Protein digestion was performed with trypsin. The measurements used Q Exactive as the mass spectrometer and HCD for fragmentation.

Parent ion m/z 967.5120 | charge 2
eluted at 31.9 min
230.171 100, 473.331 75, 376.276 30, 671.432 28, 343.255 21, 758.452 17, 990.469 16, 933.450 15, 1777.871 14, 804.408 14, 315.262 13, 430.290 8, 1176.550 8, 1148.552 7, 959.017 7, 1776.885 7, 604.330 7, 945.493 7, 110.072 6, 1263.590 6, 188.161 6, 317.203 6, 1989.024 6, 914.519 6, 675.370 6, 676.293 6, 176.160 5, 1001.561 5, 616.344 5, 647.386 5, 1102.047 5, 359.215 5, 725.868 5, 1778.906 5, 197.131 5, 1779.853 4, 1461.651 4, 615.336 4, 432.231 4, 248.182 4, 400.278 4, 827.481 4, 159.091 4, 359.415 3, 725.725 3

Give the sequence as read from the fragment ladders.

Taking the precursor at m/z 967.5120 with its charge of 2+, we get a neutral mass of 1933.009 Da.

y series | from C-terminus | start H2O + H+ (19.018):
y1 376.276: +357.258 = K(+229.16)
y2 473.331: +97.055 = P
y4 671.432: +198.101 = a gap (could be P + T, in either order)
y5 758.452: +87.020 = S
y7 1001.561: +243.109 = a gap (could be G + W, in either order)
From the last y ion up to MH+: 932.46 = a stretch of undetermined residues

b ions read from the N-terminal end; the starting point is a proton (1.007):
b1 343.255: +342.248 = L/I with the terminal +229.16
b3 604.330: +261.075 = a gap (could be C(+57.02) + T, or M(+15.99) + N, in either order)
b4 675.370: +71.040 = A
b5 804.408: +129.038 = E
b6 933.450: +129.042 = E
b7 990.469: +57.019 = G
b8 1176.550: +186.081 = W
b9 1263.590: +87.040 = S

Sequence with mass gaps: (+229.16)-L{261.075}AEEGWS{198.101}PK(+229.16). Read L as L or I.

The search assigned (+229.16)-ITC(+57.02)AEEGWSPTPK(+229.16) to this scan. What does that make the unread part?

261.075 = TC(+57.02) (calculated 261.078)
198.101 = PT (calculated 198.100)
The whole peptide comes to 1933.002 Da, against 1933.009 measured.

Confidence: 0.99
Fragment annotation: y1 (376.28); y2 (473.33); y4 (671.43); y5 (758.45); y7 (1001.56); b1 (343.26); b3 (604.33); b4 (675.37); b5 (804.41); b6 (933.45); b7 (990.47); b8 (1176.55); b9 (1263.59); a1 (315.26); W immonium (159.09); whole tag (230.17)